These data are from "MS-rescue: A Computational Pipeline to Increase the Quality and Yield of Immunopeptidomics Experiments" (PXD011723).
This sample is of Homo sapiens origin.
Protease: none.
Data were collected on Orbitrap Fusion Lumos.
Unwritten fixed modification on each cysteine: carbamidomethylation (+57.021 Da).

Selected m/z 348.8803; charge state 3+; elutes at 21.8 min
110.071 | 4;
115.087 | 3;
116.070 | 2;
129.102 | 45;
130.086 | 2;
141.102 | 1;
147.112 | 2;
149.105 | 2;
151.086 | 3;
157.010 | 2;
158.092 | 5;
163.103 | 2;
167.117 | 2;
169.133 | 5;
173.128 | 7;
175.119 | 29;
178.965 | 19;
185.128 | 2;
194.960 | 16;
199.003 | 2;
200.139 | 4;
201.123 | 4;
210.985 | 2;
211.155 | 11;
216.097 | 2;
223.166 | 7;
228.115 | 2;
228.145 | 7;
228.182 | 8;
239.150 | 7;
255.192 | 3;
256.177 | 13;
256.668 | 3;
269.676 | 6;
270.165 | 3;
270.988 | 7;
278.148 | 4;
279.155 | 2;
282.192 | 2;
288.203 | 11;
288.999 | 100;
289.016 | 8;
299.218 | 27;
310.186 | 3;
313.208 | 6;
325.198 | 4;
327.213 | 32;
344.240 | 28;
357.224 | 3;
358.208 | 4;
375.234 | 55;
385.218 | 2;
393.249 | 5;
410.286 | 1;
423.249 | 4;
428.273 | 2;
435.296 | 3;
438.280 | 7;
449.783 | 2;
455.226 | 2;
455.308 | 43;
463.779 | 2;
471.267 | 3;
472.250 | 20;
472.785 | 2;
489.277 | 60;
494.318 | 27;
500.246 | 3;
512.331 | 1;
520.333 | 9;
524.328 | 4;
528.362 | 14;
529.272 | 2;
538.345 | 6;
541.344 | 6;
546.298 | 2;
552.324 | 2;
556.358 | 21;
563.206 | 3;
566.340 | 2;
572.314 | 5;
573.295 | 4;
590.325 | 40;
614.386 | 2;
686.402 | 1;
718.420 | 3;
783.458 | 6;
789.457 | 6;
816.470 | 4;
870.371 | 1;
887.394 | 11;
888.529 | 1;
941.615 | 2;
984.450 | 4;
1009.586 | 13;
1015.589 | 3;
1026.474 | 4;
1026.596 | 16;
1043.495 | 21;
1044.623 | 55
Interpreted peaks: 175.119 is y(1) +R, 288.203 is y(2) +L, 375.234 is y(3) +S, 489.277 is y(4) +N, 590.325 is y(5) +T, 718.420 is y(6) +K, 789.457 is y(7) +A, 888.529 is y(8) +V, 256.177 is b(2) +RV, 327.213 is b(3) +A, 455.308 is b(4) +K, 556.358 is b(5) +T, 158.092 is y(1)-NH3, 357.224 is y(3)-H2O, 358.208 is y(3)-NH3, 471.267 is y(4)-H2O, 472.250 is y(4)-NH3, 572.314 is y(5)-H2O, 573.295 is y(5)-NH3, 239.150 is b(2)-NH3, 310.186 is b(3)-NH3, 438.280 is b(4)-NH3, 538.345 is b(5)-H2O, 269.676 is b(5)-H2O^2, 270.165 is b(5)-NH3^2, 228.182 is a(2), 299.218 is a(3), 528.362 is a(5), 1044.623 is p, 173.128 is int(SL-CO), 200.139 is int(AK), 201.123 is int(SL), 216.097 is int(TN)
Putative peptide: RVAKTNSLR 99%
Mass error: -0.9 ppm; Share of listed intensity explained: 51%; Cleavages seen: 8 of 8; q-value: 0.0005; From protein: Borealin (CDCA8, Q53HL2); Taxon: Homo sapiens; Order not shown by the fragments: none